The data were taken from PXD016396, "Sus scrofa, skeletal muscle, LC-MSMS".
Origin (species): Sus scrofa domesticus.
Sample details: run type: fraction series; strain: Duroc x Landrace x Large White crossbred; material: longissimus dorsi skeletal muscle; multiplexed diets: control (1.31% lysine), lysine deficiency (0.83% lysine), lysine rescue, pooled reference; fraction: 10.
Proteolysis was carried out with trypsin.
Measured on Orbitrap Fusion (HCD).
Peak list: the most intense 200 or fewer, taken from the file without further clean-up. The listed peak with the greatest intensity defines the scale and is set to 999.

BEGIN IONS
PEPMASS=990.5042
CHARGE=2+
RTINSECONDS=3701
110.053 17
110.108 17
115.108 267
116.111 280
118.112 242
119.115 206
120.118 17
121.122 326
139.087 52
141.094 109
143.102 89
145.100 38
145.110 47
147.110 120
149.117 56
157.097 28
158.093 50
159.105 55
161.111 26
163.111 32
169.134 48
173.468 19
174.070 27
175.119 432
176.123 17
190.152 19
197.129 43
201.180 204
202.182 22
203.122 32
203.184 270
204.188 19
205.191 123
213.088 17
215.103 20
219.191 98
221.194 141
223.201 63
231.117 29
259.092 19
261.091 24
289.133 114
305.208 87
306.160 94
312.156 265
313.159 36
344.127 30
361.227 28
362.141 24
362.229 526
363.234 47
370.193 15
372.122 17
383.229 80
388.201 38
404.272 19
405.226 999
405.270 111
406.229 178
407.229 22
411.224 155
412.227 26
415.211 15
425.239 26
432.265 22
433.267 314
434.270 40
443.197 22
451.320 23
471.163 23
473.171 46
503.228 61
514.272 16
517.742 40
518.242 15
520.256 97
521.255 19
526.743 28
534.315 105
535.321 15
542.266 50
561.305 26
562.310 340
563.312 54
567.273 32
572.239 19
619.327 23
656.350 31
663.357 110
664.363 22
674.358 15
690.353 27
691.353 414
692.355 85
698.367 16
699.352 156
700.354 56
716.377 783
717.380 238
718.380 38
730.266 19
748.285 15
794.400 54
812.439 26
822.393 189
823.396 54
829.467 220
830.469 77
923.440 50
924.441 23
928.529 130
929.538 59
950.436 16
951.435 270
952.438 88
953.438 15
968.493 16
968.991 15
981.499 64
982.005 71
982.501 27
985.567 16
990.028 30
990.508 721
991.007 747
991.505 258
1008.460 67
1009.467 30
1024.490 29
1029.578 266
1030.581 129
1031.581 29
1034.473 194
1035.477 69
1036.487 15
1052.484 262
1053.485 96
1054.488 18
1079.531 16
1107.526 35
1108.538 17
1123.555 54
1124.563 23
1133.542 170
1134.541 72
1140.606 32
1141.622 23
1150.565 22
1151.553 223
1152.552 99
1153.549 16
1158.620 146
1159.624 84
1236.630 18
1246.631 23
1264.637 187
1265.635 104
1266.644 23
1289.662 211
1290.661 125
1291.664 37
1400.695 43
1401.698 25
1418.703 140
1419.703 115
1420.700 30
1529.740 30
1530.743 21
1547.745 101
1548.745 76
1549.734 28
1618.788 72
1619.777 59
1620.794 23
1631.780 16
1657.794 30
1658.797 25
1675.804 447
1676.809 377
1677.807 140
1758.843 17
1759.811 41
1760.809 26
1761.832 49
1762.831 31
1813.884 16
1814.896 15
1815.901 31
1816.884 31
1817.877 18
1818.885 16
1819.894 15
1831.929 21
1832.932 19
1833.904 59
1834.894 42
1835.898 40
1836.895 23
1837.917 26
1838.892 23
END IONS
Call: (itraq8)-GAEEMETVIPVDVMR
How sure: confident
Elemental formula: C77[13C]7H142N21[15N]O28S2
Theoretical neutral mass: 1979.0011 Da
Precursor mass error: -3.6 ppm
Matched intensity: 76%
Bond coverage: 14 of 14
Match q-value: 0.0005
Organism: Sus scrofa
Marked peaks:
ion	m/z
y3+	405.226
y6+	716.377
prec++ M+1	991.007
prec++	990.508
b1+	362.229
y1+	175.119
b4+	691.353
b3+	562.310
tag reporter	121.122
b2+	433.267
tag reporter	116.111
b6+	951.435
tag reporter	115.108
y9+	1029.578
int. PVD	312.156
b7+	1052.484
prec++ M+2	991.505
tag reporter	118.112
y6+ M+1	717.380
b8+	1151.553
y7+	829.467
y11+	1289.662
tag reporter	119.115
b7-H2O+	1034.473
b5+	822.393
b9+	1264.637
y3+ M+1	406.229
b8-H2O+	1133.542
y6-NH3+	699.352
int. PVDV	411.224
y10+	1158.620
y12+	1418.703
y8+	928.529
y9+ M+1	1030.581
y11+ M+1	1290.661
y12+ M+1	1419.703
y2-NH3+	289.133
a2+	405.270
a4+	663.357
a3+	534.315
b9+ M+1	1265.635
y13+	1547.745
b8+ M+1	1152.552
y4+	520.256
b7+ M+1	1053.485
y2+	306.160
b6+ M+1	952.438
b4+ M+1	692.355
y10+ M+1	1159.624
y7+ M+1	830.469
y13+ M+1	1548.745
y14+	1618.788
b8-H2O+ M+1	1134.541
prec-H2O++ M+1	982.005
b7-H2O+ M+1	1035.477
prec-H2O++	981.499
y4-NH3+	503.228
y8+ M+1	929.538
y6-NH3+ M+1	700.354
b5+ M+1	823.396
a8+	1123.555
b3+ M+1	563.312
a5+	794.400
y1-NH3+	158.093
a6+	923.440
int. PVDVM	542.266
int. PV-CO	169.134
b1+ M+1	363.234
y12-H2O+	1400.695
int. PV	197.129
b2+ M+1	434.270
y3-NH3+	388.201
y6+ M+2	718.380
y11+ M+2	1291.664
int. PVD M+1	313.159
y10-H2O+	1140.606
int. VM-CO	203.122
int. MET-H2O	344.127
y12+ M+2	1420.700
y13-H2O+	1529.740
a7+	1024.490
y9+ M+2	1031.581
int. VM	231.117
prec-H2O++ M+2	982.501
y7-NH3+	812.439
int. IPVD	425.239
int. PVDV M+1	412.227
y12-H2O+ M+1	1401.698
int. EM	261.091
int. MET	362.141
a6+ M+1	924.441
a8+ M+1	1124.563
b9-H2O+	1246.631
b9+ M+2	1266.644
y5+	619.327
y3+ M+2	407.229
a4+ M+1	664.363
y13-H2O+ M+1	1530.743
int. VD	215.103
y4+ M+1	521.255
int. EE	259.092
b7+ M+2	1054.488
y1+ M+1	176.123
tag reporter	120.118
y6-H2O+	698.367
b8+ M+2	1153.549
a3+ M+1	535.321
b7-H2O+ M+2	1036.487
b6+ M+2	953.438